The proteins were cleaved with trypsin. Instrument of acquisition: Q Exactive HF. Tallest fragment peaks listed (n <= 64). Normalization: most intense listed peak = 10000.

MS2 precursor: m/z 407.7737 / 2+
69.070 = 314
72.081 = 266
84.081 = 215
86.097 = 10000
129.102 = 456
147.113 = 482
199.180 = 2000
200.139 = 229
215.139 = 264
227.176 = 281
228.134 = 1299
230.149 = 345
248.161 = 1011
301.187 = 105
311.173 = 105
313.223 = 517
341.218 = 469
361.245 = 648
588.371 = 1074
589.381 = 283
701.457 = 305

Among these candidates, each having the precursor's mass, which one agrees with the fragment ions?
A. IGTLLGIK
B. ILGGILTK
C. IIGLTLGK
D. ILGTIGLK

Answer: B
In terms of matched b and y ions, the counts are 2 for A, 7 for B, 4 for C and 4 for D.

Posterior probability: 0.99
Labelled peaks:
* 84.081 = Imm-K-NH3
* 86.097 = Imm-L/I
* 129.102 = y1-H2O
* 147.113 = y1
* 199.180 = a2
* 215.139 = int. LT
* 227.176 = b2
* 228.134 = int. LGG
* 230.149 = y2-H2O
* 248.161 = y2
* 313.223 = a4
* 341.218 = b4
* 361.245 = y3
* 588.371 = y6
* 701.457 = y7